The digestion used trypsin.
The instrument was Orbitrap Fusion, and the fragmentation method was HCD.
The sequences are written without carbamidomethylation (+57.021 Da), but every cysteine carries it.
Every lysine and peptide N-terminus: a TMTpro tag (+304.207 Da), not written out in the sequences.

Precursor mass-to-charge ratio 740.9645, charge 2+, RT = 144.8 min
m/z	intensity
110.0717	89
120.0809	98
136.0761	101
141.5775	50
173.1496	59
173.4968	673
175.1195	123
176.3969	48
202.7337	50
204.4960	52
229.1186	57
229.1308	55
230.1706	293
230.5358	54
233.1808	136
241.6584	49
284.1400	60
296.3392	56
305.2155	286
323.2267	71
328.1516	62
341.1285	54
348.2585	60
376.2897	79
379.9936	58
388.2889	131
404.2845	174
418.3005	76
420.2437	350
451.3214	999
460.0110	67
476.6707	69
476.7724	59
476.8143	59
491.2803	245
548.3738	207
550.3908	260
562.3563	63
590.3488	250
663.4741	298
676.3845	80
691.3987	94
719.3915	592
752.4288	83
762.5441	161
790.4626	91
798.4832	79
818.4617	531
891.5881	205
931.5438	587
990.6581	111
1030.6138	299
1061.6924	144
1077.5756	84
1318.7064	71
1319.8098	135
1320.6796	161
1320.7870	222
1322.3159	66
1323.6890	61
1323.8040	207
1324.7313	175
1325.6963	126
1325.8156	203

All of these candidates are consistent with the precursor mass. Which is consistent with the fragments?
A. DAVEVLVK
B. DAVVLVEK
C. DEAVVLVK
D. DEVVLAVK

DAVEVLVK, choice A. How many b and y ions does each candidate match? 14 for A, 8 for B, 10 for C and 6 for D.

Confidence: 99%
What each peak is:
451.32 y1
719.39 b4
931.54 b6
818.46 b5
420.24 b1
1030.61 b7
663.47 y3
305.22 cleaved tag
550.39 y2
590.35 b3
491.28 b2
891.59 y5
762.54 y4
1061.69 y7
990.66 y6
691.40 a4
790.46 a5
562.36 a3
229.12 internal-VE